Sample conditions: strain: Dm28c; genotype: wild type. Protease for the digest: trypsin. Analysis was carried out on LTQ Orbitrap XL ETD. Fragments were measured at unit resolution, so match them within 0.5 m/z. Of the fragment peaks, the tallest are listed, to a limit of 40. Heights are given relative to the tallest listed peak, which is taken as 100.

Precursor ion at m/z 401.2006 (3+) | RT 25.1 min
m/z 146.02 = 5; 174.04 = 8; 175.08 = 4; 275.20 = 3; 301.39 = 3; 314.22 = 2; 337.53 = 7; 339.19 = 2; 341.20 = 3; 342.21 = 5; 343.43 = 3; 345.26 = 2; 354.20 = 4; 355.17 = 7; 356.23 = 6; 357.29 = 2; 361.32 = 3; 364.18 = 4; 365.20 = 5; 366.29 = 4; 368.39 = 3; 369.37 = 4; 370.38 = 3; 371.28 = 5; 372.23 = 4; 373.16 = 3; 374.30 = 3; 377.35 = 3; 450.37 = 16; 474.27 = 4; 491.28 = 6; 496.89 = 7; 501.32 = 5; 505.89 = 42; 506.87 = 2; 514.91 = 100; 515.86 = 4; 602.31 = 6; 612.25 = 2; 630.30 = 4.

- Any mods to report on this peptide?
  Yes. The peptide carries the following: acetylation on the N-terminus.

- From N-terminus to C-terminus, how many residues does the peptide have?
  The peptide is 10 residues long.

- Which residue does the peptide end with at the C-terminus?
  Lysine, written K.

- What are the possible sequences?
  [Acetyl]-METHAVSEKK, 0.90

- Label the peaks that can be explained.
  491.28: y4, 450.37: y8^2, 514.91: y9^2, 174.04: b1, 612.25: b5, 505.89: y9-18^2, 146.02: a1

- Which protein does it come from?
  Large ribosomal subunit protein uL5 (C3747_124g69, A0A2V2V804), residues 1 to 10.